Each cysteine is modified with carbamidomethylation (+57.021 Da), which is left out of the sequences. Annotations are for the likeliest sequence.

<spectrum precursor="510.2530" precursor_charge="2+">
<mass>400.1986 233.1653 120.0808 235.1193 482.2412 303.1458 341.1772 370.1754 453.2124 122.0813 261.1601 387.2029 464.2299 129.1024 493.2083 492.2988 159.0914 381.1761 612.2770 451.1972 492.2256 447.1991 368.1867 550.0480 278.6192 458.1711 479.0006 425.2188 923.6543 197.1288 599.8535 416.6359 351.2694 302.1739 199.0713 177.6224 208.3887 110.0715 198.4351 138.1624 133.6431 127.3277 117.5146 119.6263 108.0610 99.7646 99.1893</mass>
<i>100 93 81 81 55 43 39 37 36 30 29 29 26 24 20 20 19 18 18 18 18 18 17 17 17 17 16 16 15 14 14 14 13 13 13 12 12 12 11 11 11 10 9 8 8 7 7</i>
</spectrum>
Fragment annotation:
y(2) 303.1458
y(3) 400.1986
y(5) 612.2770
b(2) 261.1601
a(2) 233.1653
internal PDPH 447.1991
imm(H) 110.0715
imm(F) 120.0808
Best hit: FLFPDPHF
Confidence: probable
Molecular formula: C53H66N10O11; Theoretical neutral mass: 1018.4913 Da; Precursor mass error: +0.2 ppm; Cleavages seen: 4 of 7; Protein match: tRNA (guanine-N(7)-)-methyltransferase (metl-1, Q23126); Observed mass: 1018.491 Da; Order not shown by the fragments: F1-L2, P4-D5, H7-F8

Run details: organism=Caenorhabditis elegans. Conditions of this sample: strain: syp-4::ha(ie29); gfp::cosa-1(meIs8); genotype: HA-tagged SYP-4, GFP-tagged COSA-1; material: meiotic nuclei from germline; time: young adult (48 hours after L1); medium: peptone-enriched nematode growth medium with E. coli OP50; treatment: bait: anti-HA antibody (SYP-4::HA); extract: anti-HA immunoprecipitation, in-gel digestion. Enzymatic digestion was performed using chymotrypsin.